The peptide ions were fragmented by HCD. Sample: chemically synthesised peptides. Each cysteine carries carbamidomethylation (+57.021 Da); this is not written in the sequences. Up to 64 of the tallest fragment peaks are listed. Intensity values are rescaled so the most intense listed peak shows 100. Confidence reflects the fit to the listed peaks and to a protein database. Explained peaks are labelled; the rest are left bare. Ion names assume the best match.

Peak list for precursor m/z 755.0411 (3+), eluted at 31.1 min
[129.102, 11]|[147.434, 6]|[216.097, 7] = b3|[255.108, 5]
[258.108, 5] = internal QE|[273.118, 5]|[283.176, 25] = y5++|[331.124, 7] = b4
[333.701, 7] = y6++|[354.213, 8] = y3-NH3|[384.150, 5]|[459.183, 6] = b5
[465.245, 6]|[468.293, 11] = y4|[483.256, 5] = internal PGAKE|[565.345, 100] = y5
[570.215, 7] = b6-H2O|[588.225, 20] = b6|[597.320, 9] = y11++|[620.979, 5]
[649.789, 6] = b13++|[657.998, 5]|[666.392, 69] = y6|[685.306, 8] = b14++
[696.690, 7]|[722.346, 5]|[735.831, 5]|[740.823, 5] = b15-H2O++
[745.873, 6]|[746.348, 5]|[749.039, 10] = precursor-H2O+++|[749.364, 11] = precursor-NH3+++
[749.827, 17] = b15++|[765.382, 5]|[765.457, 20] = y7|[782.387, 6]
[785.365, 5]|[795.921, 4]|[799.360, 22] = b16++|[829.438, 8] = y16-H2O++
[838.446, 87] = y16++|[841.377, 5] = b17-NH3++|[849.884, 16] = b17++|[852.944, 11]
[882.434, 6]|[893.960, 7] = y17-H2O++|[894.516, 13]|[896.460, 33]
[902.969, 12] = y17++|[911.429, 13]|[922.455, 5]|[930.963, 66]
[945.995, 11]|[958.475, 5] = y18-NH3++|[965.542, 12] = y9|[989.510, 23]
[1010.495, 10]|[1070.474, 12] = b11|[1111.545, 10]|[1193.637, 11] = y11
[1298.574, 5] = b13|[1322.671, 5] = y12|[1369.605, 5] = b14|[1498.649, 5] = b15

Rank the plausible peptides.
GASDQEPGAKEPMAEVTPPPVR
Conf.: 0.99